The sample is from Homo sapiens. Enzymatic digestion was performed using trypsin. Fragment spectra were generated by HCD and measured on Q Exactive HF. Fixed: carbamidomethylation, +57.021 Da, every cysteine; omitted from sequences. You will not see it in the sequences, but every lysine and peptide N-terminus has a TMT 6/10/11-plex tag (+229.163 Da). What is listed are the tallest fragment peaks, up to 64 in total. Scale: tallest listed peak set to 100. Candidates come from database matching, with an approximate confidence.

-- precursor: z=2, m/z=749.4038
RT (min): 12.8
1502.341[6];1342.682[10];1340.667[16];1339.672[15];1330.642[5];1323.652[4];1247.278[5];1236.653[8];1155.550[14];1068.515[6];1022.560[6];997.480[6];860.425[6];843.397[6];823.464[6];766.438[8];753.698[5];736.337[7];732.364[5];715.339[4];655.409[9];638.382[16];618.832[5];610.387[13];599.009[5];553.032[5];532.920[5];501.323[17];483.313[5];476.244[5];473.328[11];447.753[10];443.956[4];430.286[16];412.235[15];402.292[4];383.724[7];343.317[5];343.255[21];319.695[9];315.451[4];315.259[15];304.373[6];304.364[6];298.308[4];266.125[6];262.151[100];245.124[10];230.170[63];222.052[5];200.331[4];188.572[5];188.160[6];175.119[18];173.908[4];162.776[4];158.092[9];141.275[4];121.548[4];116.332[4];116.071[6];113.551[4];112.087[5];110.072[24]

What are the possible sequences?
ISAHQGAQVDSR
ID confidence: very strong, 99%
Other contenders: -

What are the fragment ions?
y2 262.151, tag ion 230.170, immonium H 110.072, b1 343.255, y1 175.119, b3 501.323, b4 638.382, b2 430.286, a1 315.259, b6++ 412.235, y11 1155.550, a4 610.387, a3 473.328, y2-NH3 245.124, b7++ 447.753, y1-NH3 158.092, b5 766.438, b10 1236.653, y8 860.425, b8 1022.560, y9 997.480, y10 1068.515, internal HQ 266.125, y8-NH3 843.397, b6 823.464, y7 732.364, immonium R-NH3 112.087, y4 476.244, b10++ 618.832, b3-H2O 483.313, a2 402.292, y7-NH3 715.339

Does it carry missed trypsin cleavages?
None present.

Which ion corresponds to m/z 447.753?
m/z 447.753 represents b7++, namely the first 7 residues (ISAHQGA), charge 2+.

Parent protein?
Tight junction protein ZO-3 (TJP3, O95049), residues 863 to 874.